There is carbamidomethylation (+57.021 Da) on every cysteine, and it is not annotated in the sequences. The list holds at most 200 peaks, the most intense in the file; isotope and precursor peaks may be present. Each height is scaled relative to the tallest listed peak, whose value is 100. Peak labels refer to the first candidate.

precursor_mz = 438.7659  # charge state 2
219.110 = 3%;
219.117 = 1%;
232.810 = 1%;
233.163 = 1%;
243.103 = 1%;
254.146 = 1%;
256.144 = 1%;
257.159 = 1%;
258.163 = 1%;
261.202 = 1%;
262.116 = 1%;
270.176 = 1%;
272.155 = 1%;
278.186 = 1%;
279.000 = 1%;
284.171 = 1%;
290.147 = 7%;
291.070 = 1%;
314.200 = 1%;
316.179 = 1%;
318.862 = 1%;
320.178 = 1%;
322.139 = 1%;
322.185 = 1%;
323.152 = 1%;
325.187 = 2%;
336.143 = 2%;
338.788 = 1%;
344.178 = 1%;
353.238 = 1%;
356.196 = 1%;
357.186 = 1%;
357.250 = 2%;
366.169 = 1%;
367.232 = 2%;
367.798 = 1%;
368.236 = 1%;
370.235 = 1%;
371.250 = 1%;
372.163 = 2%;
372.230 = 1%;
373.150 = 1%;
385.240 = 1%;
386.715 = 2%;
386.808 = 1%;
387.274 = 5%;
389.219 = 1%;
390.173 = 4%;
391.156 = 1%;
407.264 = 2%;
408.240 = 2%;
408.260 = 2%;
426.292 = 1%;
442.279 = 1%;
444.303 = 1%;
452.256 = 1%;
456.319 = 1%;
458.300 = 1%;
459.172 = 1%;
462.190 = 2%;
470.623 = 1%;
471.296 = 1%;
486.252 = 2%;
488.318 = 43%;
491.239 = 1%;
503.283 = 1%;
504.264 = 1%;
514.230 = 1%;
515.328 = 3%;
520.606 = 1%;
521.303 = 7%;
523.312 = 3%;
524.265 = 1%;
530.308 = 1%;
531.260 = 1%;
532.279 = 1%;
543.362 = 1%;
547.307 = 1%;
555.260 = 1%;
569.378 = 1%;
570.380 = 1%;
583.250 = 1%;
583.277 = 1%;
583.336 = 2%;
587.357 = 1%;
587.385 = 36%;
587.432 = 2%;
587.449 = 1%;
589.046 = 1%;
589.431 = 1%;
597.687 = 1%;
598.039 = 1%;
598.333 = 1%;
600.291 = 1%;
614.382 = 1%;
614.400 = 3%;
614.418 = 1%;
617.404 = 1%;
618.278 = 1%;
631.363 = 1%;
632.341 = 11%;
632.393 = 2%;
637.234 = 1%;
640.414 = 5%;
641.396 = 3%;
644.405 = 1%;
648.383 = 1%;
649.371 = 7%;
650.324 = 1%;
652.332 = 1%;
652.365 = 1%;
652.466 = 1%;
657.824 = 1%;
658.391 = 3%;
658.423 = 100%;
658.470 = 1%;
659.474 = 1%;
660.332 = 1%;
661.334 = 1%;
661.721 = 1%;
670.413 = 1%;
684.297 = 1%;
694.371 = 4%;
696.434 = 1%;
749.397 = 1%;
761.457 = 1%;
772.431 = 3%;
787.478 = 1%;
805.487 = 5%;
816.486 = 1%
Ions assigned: 387.274 y3 +LVR, 488.318 y4 +T, 587.385 y5 +V, 658.423 y6 +A, 805.487 y7 +F, 219.110 b2 +AF, 290.147 b3 +A, 389.219 b4 +V, 257.159 y2-NH3, 471.296 y4-NH3, 569.378 y5-H2O, 640.414 y6-H2O, 641.396 y6-NH3, 787.478 y7-H2O, 385.240 int. AVTL, 570.380 y5-H2O iso1
Proposed peptide: AFAVTLVR (very high)
Theoretical neutral mass: 875.5229 Da | Precursor error: -6.4 ppm | Explained intensity: 59% | Bonds covered: 5 of 7 | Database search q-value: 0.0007 | Species: Caulobacter vibrioides | Order taken from the database: L6-R8

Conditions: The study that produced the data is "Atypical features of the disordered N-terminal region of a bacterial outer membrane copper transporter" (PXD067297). The origin of the sample is Caulobacter vibrioides NA1000. Sample details: strain: NA1000; medium: PYE. The proteins had been digested by trypsin. What were the spectra measured on? timsTOF Pro.